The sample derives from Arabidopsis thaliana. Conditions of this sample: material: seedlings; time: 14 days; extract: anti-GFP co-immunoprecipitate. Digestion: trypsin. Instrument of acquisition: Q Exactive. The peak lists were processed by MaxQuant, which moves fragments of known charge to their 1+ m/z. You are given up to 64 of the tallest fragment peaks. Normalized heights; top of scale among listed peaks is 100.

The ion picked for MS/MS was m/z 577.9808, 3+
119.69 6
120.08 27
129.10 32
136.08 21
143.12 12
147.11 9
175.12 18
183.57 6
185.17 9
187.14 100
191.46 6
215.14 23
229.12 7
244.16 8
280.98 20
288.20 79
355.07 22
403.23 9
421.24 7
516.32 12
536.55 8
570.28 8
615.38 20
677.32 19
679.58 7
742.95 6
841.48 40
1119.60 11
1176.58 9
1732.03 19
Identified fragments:
a2: 187.14
y2: 288.20
y7: 841.48
b2: 215.14
immonium Y: 136.08
y5: 615.38
y1: 175.12
y4: 516.32
y10: 1176.58
y3: 403.23
int EV: 229.12
y7²⁺: 421.24
Best candidate: TLVNKGYDPEVIDIR
Match probability: 99%
Molecular formula: C77H126N20O25
Theoretical neutral mass: 1730.9203 Da
Precursor mass error: +0.2 ppm
Intensity explained: 59%
Cleavages seen: 8 of 14
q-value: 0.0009
Observed mass: 1730.921 Da
Residues whose order the peaks leave open: T1-L2, V3-K5, G6-D8, P9-E10